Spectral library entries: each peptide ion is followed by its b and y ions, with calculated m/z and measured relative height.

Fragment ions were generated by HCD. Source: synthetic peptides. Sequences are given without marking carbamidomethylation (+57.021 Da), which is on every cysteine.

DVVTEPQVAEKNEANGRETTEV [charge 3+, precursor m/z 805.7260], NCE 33
118.086; 61 "y1"
215.103; 894 "b2"
314.171; 197 "b3"
415.219; 76 "b4"
674.329; 45 "y12(2+)"
774.368; 121 "y14(2+)"
791.389; 106 "y7"
823.903; 91 "y15(2+)"
905.432; 182 "y8"
936.458; 1000 "y17(2+)"
976.469; 212 "y9"
1051.503; 197 "y19(2+)"
1101.038; 121 "y20(2+)"
1105.512; 106 "y10"
1219.555; 151 "y11"
1347.650; 106 "y12"
1476.693; 61 "y13"
1547.730; 91 "y14"

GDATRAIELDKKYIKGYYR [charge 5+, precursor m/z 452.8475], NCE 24
173.056; 556 "b2"
175.119; 83 "y1"
244.093; 56 "b3"
286.643; 28 "b6(2+)"
338.182; 83 "y2"
343.685; 56 "y5(2+)"
400.227; 111 "y6(2+)"
406.905; 1000 "y9(3+)"
433.574; 28 "b12(3+)"
445.247; 111 "y10(3+)"
464.248; 28 "b9(2+)"
481.758; 83 "y7(2+)"
482.942; 333 "y11(3+)"
501.246; 56 "y3"
525.956; 667 "y12(3+)"
545.806; 139 "y8(2+)"
558.267; 306 "y4"
563.651; 139 "y13(3+)"
568.321; 56 "b15(3+)"
572.279; 56 "b6"
587.328; 167 "y14(3+)"
609.853; 56 "y9(2+)"
667.367; 111 "y10(2+)"
685.363; 56 "b7"
686.362; 83 "y5"
723.909; 83 "y11(2+)"
788.430; 56 "y12(2+)"
799.446; 28 "y6"

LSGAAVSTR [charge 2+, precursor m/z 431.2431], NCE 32
175.119; 100 "y1"
201.123; 250 "b2"
258.145; 90 "b3"
276.167; 40 "y2"
329.182; 30 "b4"
363.199; 260 "y3"
400.219; 10 "b5"
462.267; 310 "y4"
533.304; 470 "y5"
604.341; 140 "y6"
661.363; 1000 "y7"
748.395; 870 "y8"

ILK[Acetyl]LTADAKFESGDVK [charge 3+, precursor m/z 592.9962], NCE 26
147.113; 40 "y1"
227.175; 130 "b2"
246.181; 190 "y2"
397.281; 230 "b3"
455.237; 10 "y8(2+)"
490.756; 130 "y9(2+)"
505.262; 30 "y5"
510.365; 30 "b4"
548.269; 30 "y10(2+)"
583.788; 50 "y11(2+)"
611.413; 10 "b5"
634.304; 290 "y6"
690.854; 520 "y13(2+)"
766.404; 40 "b14(2+)"
775.907; 1000 "y14(2+)"
781.373; 120 "y7"
797.477; 30 "b7"
832.449; 350 "y15(2+)"
909.468; 20 "y8"
980.505; 20 "y9"
1095.532; 20 "y10"
1166.569; 20 "y11"
1267.616; 40 "y12"
1380.701; 20 "y13"

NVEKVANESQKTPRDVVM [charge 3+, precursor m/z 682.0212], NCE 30
150.058; 539 "y1"
214.119; 539 "b2"
249.127; 77 "y2"
343.161; 385 "b3"
471.256; 154 "b4"
473.263; 154 "y8(2+)"
570.325; 231 "b5"
580.808; 231 "y10(2+)"
641.362; 77 "b6"
664.844; 154 "b12(2+)"
702.351; 154 "y12(2+)"
716.376; 846 "y6"
737.870; 692 "y13(2+)"
787.404; 1000 "y14(2+)"
817.424; 615 "y7"
848.934; 231 "b15(2+)"
851.451; 692 "y15(2+)"
884.447; 231 "b8"
898.469; 461 "b16(2+)"
915.973; 692 "y16(2+)"
945.519; 385 "y8"
948.003; 461 "b17(2+)"
1073.577; 154 "y9"
1099.538; 154 "b10"
1160.609; 77 "y10"

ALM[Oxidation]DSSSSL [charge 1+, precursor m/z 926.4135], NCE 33
185.128; 780 "b2"
219.134; 160 "y2"
306.166; 80 "y3"
332.164; 750 "b3"
447.191; 1000 "b4"
480.230; 40 "y5"
534.223; 760 "b5"
621.255; 220 "b6"
708.287; 70 "b7"
742.292; 90 "y7"
795.319; 40 "b8"

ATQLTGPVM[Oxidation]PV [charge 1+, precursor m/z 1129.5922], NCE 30
215.139; 270 "y2"
301.151; 300 "b3"
362.174; 1000 "y3"
414.235; 220 "b4"
515.282; 270 "b5"
558.296; 850 "y5"
572.304; 280 "b6"
615.317; 1000 "y6"
669.357; 80 "b7"
716.365; 290 "y7"
768.425; 420 "b8"
829.449; 100 "y8"
915.460; 240 "b9"

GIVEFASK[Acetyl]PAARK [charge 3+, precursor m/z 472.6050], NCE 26
147.113; 20 "y1"
171.113; 290 "b2"
270.181; 100 "b3"
271.674; 30 "y5(2+)"
303.214; 10 "y2"
356.727; 40 "y6(2+)"
374.251; 20 "y3"
399.224; 30 "b4"
400.243; 140 "y7(2+)"
435.761; 260 "y8(2+)"
445.288; 20 "y4"
509.296; 890 "y9(2+)"
542.341; 630 "y5"
573.817; 710 "y10(2+)"
623.351; 1000 "y11(2+)"
704.361; 20 "b7"
712.446; 90 "y6"
799.478; 200 "y7"
870.516; 130 "y8"
1017.584; 90 "y9"

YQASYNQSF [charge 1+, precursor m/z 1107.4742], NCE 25
166.086; 40 "y1"
253.118; 30 "y2"
292.129; 510 "b2"
363.166; 510 "b3"
381.177; 270 "y3"
450.198; 380 "b4"
495.220; 490 "y4"
613.262; 340 "b5"
658.283; 360 "y5"
727.305; 780 "b6"
745.315; 340 "y6"
816.352; 630 "y7"
855.363; 1000 "b7"
942.395; 550 "b8"
944.411; 80 "y8"

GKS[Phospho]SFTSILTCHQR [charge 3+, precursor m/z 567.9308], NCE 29
175.119; 130 "y1"
186.124; 420 "b2"
220.622; 60 "y3(2+)"
300.637; 60 "y4(2+)"
303.178; 150 "y2"
351.161; 120 "y5(2+)"
407.703; 190 "y6(2+)"
440.236; 210 "y3"
464.245; 50 "y7(2+)"
507.761; 100 "y8(2+)"
558.285; 200 "y9(2+)"
600.267; 370 "y4"
631.819; 50 "y10(2+)"
675.335; 130 "y11(2+)"
701.315; 1000 "y5"
758.834; 120 "y12(2+)"
775.302; 80 "b7"
814.399; 680 "y6"
888.386; 60 "b8"
927.483; 90 "y7"
1014.515; 110 "y8"
1115.563; 70 "y9"

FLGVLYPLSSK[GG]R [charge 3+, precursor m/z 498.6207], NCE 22
175.119; 20 "y1"
252.648; 10 "y3(2+)"
261.160; 460 "b2"
296.164; 70 "y4(2+)"
318.181; 70 "b3"
401.233; 1000 "y6(2+)"
417.250; 120 "b4"
482.764; 310 "y7(2+)"
504.289; 140 "y3"
530.334; 150 "b5"
588.840; 50 "y9(2+)"
591.321; 660 "y4"
617.351; 940 "y10(2+)"
673.893; 110 "y11(2+)"
693.397; 300 "b6"
704.405; 140 "y5"
790.450; 60 "b7"
801.458; 660 "y6"
903.534; 20 "b8"
964.521; 70 "y7"
1077.598; 10 "b10"

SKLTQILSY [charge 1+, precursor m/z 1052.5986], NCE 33
182.081; 40 "y1"
216.134; 290 "b2"
269.113; 110 "y2"
329.218; 320 "b3"
382.197; 30 "y3"
430.266; 190 "b4"
495.281; 40 "y4"
558.325; 490 "b5"
623.340; 30 "y5"
671.409; 1000 "b6"
724.388; 20 "y6"
784.493; 510 "b7"
837.472; 20 "y7"
871.525; 250 "b8"

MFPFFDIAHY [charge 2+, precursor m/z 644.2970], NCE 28
279.116; 120 "b2"
319.140; 70 "y2"
390.177; 40 "y3"
503.261; 40 "y4"
505.243; 1000 "y8(2+)"
578.777; 60 "y9(2+)"
618.288; 60 "y5"
765.357; 240 "y6"
912.425; 140 "y7"
1009.478; 510 "y8"
1156.546; 20 "y9"

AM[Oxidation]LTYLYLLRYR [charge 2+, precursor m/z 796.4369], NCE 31
175.119; 1000 "y1"
219.080; 800 "b2"
338.182; 400 "y2"
498.803; 200 "y7(2+)"
580.335; 400 "y8(2+)"
630.859; 200 "y9(2+)"
687.401; 600 "y10(2+)"
883.515; 400 "y6"
996.599; 400 "y7"
1159.662; 400 "y8"
1260.710; 400 "y9"